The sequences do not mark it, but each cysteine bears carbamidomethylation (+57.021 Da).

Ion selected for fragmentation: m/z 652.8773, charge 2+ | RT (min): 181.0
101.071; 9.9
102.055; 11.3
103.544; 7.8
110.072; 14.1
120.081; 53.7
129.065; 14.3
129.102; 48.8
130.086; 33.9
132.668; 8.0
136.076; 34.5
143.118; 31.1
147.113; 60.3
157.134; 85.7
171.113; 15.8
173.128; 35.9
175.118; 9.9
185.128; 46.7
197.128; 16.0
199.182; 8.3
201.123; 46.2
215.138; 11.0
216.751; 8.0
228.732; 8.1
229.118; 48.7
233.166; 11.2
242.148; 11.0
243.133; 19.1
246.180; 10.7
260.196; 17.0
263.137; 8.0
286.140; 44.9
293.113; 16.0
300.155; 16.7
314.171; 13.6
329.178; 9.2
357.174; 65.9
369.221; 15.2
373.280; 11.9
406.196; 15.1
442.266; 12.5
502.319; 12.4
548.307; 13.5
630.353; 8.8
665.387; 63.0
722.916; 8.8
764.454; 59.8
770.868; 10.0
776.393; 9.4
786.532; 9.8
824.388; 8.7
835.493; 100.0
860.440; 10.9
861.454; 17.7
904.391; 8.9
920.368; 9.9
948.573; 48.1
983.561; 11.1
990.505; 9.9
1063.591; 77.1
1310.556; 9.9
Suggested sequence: AGIDLAVYELLK
Reliability: 99%
Precursor error: +1.0 ppm; Residues whose order the peaks leave open: A1-G2
Peaks accounted for:
101.071; 9.9 a2
102.055; 11.3 E immonium
103.544; 7.8 n/a
110.072; 14.1 n/a
120.081; 53.7 n/a
129.065; 14.3 b2
129.102; 48.8 y1-H2O
130.086; 33.9 y1-NH3
132.668; 8.0 n/a
136.076; 34.5 Y immonium
143.118; 31.1 internal GI-CO
147.113; 60.3 y1
157.134; 85.7 internal LA-CO
171.113; 15.8 internal GI
173.128; 35.9 n/a
175.118; 9.9 n/a
185.128; 46.7 internal LA
197.128; 16.0 n/a
199.182; 8.3 n/a
201.123; 46.2 internal ID-CO
215.138; 11.0 internal EL-CO
216.751; 8.0 n/a
228.732; 8.1 n/a
229.118; 48.7 internal ID
233.166; 11.2 n/a
242.148; 11.0 b3
243.133; 19.1 internal EL
246.180; 10.7 n/a
260.196; 17.0 y2
263.137; 8.0 internal VY
286.140; 44.9 internal GID
293.113; 16.0 internal YE
300.155; 16.7 internal DLA
314.171; 13.6 n/a
329.178; 9.2 n/a
357.174; 65.9 b4
369.221; 15.2 n/a
373.280; 11.9 y3
406.196; 15.1 internal YEL
442.266; 12.5 n/a
502.319; 12.4 y4
548.307; 13.5 n/a
630.353; 8.8 n/a
665.387; 63.0 y5
722.916; 8.8 n/a
764.454; 59.8 y6
770.868; 10.0 n/a
776.393; 9.4 n/a
786.532; 9.8 n/a
824.388; 8.7 n/a
835.493; 100.0 y7
860.440; 10.9 n/a
861.454; 17.7 n/a
904.391; 8.9 n/a
920.368; 9.9 n/a
948.573; 48.1 y8
983.561; 11.1 n/a
990.505; 9.9 n/a
1063.591; 77.1 y9
1310.556; 9.9 n/a

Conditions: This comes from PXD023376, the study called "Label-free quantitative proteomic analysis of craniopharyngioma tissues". Species of origin: Homo sapiens. Recorded for this sample: material: tumor tissue; clinical group: papillary craniopharyngioma. Digestion enzyme: trypsin. MS2 spectra: HCD, acquired on Q Exactive Plus.